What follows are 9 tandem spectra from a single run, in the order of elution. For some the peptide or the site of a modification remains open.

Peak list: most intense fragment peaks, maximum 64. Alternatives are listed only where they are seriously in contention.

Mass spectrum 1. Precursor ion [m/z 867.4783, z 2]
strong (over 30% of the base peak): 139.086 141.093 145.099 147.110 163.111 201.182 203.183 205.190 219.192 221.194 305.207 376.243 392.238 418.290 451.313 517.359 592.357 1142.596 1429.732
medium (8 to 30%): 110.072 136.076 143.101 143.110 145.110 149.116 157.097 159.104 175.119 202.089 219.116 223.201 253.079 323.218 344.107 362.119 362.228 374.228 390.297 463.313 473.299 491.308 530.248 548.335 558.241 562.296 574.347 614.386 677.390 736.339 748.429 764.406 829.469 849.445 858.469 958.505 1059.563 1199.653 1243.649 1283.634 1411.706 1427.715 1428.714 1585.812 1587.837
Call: (itraq8)-PC(cam)LTESQYK(itraq8)
Estimated confidence: moderate
Observed mass: 1732.942 Da
Interpreted peaks:
- Imm-Y, 136.076
- y1, 451.313
- b2, 562.296
- y2, 614.386
- y4, 829.469
- p-H2O++, 858.469
- y5, 958.505
- y6, 1059.563
- b8, 1283.634

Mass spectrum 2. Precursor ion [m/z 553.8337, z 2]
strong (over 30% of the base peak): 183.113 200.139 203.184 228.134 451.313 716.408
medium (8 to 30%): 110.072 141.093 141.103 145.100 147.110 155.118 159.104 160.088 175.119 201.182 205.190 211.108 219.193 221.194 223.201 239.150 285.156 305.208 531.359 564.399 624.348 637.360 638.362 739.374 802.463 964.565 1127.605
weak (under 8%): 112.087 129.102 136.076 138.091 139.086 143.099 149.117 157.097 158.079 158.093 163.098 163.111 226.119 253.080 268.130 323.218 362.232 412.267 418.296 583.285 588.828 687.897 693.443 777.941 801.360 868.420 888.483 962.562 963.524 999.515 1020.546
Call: (itraq8)-GGFAPVVR
Estimated confidence: very low
Observed mass: 1105.653 Da
Interpreted peaks:
- Imm-R-NH3, 112.087
- y1-NH3, 158.093
- y1, 175.119
- b1, 362.232
- b4, 637.360
- b5-H2O, 716.408

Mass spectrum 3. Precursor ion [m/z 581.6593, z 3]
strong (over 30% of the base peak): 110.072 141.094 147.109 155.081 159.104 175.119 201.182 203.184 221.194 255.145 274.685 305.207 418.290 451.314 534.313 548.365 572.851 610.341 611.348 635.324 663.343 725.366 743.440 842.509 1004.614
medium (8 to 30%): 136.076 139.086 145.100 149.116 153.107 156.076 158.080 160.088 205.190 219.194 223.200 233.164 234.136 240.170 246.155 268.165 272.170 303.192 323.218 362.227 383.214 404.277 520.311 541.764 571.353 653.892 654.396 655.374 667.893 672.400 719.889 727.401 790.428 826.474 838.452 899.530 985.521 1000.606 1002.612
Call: unidentified
Observed mass: 1741.956 Da

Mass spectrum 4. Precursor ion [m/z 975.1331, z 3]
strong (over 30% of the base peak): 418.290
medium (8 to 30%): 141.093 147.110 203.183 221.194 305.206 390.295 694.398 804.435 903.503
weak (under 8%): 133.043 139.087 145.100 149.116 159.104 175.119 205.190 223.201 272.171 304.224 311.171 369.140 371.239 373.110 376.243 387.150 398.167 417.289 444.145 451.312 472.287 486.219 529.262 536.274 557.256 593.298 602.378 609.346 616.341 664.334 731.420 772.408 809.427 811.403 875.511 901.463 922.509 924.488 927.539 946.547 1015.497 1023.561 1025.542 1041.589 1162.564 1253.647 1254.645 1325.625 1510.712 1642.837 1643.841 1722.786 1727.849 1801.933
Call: (itraq8)-LPSEPVNC(cam)PDGQYFNEYHTVPR
Estimated confidence: very high
PTMs: an iTRAQ 8-plex tag on the N-terminus and carbamidomethylation on C8
Error: -4.7 ppm
Observed mass: 2922.377 Da
Order not shown by the fragments: P2-S3, P5-V6, P9-D10, G11-Q12
Interpreted peaks:
- Imm-C(cam), 133.043
- y1, 175.119
- y2, 272.171
- int PVN, 311.171
- y3, 371.239
- int PDGQ, 398.167
- b1, 418.290
- y4, 472.287
- b3, 602.378
- y5, 609.346
- b4, 731.420
- y6, 772.408
- y7, 901.463
- b6, 927.539
- y8, 1015.497
- b7, 1041.589
- y9, 1162.564
- y10, 1325.625
- y12, 1510.712
- y14, 1722.786

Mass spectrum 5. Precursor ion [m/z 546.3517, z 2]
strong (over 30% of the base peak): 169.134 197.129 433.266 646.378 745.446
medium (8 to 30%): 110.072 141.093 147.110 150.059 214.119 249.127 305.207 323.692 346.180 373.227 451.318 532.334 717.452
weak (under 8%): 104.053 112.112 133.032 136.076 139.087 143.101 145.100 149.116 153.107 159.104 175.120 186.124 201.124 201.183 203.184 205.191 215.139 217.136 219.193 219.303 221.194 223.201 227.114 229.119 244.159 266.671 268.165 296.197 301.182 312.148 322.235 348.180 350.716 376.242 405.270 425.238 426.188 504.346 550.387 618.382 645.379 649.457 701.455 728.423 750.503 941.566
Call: DLLTVVK(itraq8)
Estimated confidence: moderate
Observed mass: 1090.689 Da
Interpreted peaks:
- a2, 201.124
- b2, 229.119
- b4-H2O, 425.238
- y1, 451.318
- y2, 550.387
- y3, 649.457
- y4, 750.503

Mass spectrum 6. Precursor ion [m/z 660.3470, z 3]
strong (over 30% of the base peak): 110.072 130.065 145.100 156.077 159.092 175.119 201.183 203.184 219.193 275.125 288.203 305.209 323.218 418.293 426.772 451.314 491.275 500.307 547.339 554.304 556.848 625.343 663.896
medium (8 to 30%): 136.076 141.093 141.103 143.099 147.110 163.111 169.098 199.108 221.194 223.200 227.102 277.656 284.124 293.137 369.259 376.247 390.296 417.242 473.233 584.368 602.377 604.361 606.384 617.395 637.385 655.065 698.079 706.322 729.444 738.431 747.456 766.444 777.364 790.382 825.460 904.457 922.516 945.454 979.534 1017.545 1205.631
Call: (itraq8)-LEISWTPAAGGDAIHH
Estimated confidence: very high
PTMs: an iTRAQ 8-plex tag on the N-terminus
Error: -1.2 ppm
Observed mass: 1978.019 Da
Order not shown by the fragments: I3-S4, W5-T6, P7-A8, G10-I14
Interpreted peaks:
- Imm-H, 110.072
- y1, 156.077
- Imm-W, 159.092
- y2-H2O, 275.125
- y2, 293.137
- b1, 418.293
- y10++, 473.233
- b2, 547.339
- y7, 706.322
- b4-H2O, 729.444
- b4, 747.456
- y8, 777.364
- y10, 945.454

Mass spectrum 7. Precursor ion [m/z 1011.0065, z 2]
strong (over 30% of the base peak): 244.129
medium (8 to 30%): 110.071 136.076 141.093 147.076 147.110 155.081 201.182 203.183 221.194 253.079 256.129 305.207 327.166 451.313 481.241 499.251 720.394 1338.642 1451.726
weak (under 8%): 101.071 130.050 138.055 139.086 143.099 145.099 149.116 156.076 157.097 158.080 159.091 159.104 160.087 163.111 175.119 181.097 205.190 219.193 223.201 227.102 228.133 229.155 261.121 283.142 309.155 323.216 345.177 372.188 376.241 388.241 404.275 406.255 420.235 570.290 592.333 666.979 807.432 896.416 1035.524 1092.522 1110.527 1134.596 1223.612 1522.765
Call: (itraq8)-TWQSSDTLDLAPGTPQ
Estimated confidence: very high
PTMs: an iTRAQ 8-plex tag on the N-terminus
Error: -3.5 ppm
Observed mass: 2019.998 Da
Order not shown by the fragments: S5-T7, P12-G13
Interpreted peaks:
- Imm-Q, 101.071
- y1-NH3, 130.050
- y1, 147.076
- int PG, 155.081
- Imm-W, 159.091
- y2-NH3, 227.102
- y2, 244.129
- int PGT, 256.129
- y3-H2O, 327.166
- y3, 345.177
- b1, 406.255
- y5-H2O, 481.241
- y5, 499.251
- y6, 570.290
- b2, 592.333
- b3, 720.394
- b4, 807.432
- b7-H2O, 1092.522
- b7, 1110.527
- b8, 1223.612
- b9, 1338.642
- b10, 1451.726
- b11, 1522.765

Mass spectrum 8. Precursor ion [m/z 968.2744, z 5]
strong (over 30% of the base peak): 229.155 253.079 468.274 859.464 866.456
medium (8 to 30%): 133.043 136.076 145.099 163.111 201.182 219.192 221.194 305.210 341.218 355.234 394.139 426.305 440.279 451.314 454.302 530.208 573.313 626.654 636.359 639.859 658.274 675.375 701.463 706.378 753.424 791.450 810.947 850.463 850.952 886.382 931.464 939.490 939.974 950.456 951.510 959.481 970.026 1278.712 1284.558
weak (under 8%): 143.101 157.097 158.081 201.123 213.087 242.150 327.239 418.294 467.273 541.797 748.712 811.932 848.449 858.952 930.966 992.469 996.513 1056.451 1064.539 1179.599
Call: (itraq8)-YPATEPTDTDQLDIFNSDDYQLLC(cam)PN(deam)GVAPVHEDHLK(itraq8)
Estimated confidence: high
PTMs: an iTRAQ 8-plex tag on the N-terminus, carbamidomethylation on C24, deamidation on N26 and an iTRAQ 8-plex tag on K37
Error: +0.6 ppm
Observed mass: 4836.336 Da
Order not shown by the fragments: P2-A3, T4-E5, P6-T7, T9-L23, G27-V28, P30-V31, H32-D34, H35-L36
Interpreted peaks:
- Imm-C(cam), 133.043
- Imm-Y, 136.076
- int GV, 157.097
- int PN(deam), 213.087
- int QL, 242.150
- int QLL, 355.234
- a1, 440.279
- y1, 451.314
- b1, 468.274
- int PTDTD, 530.208
- y6++, 541.797
- y13+++, 573.313
- y14+++, 626.654
- b3, 636.359
- y8++, 639.859
- y9++, 675.375
- y3, 701.463
- y11++, 753.424
- y12++, 810.947
- b5-H2O, 848.449
- y13-H2O++, 850.463
- y13-NH3++, 850.952
- y13++, 859.464
- b5, 866.456
- y14-NH3++, 930.966
- y14-NH3++ M+1, 931.464
- y14++, 939.490
- b7, 1064.539
- b8, 1179.599
- y8, 1278.712

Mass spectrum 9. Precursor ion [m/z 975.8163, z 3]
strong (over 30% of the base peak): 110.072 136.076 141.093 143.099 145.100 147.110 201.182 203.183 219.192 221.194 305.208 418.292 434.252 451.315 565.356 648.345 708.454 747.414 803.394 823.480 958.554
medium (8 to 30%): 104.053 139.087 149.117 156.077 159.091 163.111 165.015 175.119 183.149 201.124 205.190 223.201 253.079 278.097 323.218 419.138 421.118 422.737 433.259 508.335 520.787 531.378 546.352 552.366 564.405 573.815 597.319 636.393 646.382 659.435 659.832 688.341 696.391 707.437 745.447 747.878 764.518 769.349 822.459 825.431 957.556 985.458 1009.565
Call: (itraq8)-EYVEC(cam)FGSNFLEHWN(deam)GVTK(itraq8)
Estimated confidence: very high
PTMs: an iTRAQ 8-plex tag on the N-terminus, carbamidomethylation on C5, deamidation on N15 and an iTRAQ 8-plex tag on K19
Error: +0.2 ppm
Observed mass: 2924.427 Da
Order not shown by the fragments: F6-E12, G16-V17
Interpreted peaks:
- Imm-H, 110.072
- Imm-Y, 136.076
- Imm-W, 159.091
- b1, 434.252
- y1, 451.315
- y2, 552.366
- y7++, 573.815
- b2, 597.319
- b3, 696.391
- y4, 708.454
- y5, 823.480
- b4, 825.431
- b5, 985.458
- y6, 1009.565

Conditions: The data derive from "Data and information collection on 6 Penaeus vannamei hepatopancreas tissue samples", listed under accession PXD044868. The sample material stems from Penaeus vannamei. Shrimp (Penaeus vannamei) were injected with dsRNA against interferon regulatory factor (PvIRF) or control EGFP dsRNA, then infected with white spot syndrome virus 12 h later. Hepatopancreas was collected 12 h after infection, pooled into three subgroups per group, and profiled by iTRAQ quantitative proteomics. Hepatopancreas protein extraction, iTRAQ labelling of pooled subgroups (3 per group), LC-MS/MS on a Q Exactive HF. Proteolysis: trypsin. The experiment used Q Exactive HF as its mass spectrometer.